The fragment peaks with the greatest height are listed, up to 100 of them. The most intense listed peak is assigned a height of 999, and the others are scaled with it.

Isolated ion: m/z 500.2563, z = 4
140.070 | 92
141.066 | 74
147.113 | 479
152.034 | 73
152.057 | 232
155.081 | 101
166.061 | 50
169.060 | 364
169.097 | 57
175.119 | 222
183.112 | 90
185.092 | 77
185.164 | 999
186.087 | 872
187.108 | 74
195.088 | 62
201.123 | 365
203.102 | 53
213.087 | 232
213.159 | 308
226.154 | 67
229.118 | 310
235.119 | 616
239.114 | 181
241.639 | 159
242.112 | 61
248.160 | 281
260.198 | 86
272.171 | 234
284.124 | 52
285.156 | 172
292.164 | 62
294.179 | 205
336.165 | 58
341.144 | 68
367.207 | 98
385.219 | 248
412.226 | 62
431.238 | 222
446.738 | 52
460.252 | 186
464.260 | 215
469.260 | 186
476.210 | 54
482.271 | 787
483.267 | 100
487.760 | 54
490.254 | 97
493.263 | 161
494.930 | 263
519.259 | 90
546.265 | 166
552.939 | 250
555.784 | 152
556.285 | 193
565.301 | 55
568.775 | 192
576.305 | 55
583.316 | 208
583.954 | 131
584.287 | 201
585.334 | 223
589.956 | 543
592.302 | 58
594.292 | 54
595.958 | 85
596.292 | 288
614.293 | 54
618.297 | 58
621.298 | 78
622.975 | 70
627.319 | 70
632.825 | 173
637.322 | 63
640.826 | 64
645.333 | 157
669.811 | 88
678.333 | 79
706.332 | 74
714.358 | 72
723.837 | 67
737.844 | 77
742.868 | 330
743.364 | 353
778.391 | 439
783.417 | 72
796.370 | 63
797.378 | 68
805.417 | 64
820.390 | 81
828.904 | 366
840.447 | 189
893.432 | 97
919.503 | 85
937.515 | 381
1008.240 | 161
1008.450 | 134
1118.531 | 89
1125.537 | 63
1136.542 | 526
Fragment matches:
185.164: a2
1136.542: y9
147.113: y1
778.391: y13^2+
828.904: y14^2+
743.364: y12^2+ isotope
742.868: y12^2+
213.159: b2
552.939: y14^3+
431.238: y3
294.179: y2
568.775: y9^2+
632.825: y10^2+
546.265: y4
645.333: y5
893.432: y15^2+
519.259: y13^3+
1118.531: y9-H2O
595.958: y15^3+
820.390: y14-NH3^2+
714.358: y11^2+
627.319: y5-H2O
Match: IVETAGYKPQEHVDHFK
Match confidence: 99%
Modified residues: none
Calculated monoisotopic mass: 1997.0007 Da
Mass error: -2.3 ppm
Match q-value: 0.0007
Stretches of unproven order: I1-V2, P9-H12

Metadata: Sample from Caulobacter vibrioides NA1000. The sample: strain: NA1000; material: cells; genotype: wild type; time: exponential phase; medium: PYE; extract: SCX fraction, IMAC phosphopeptide enrichment. Protease for the digest: trypsin. Data were collected with HCD fragmentation on Q Exactive.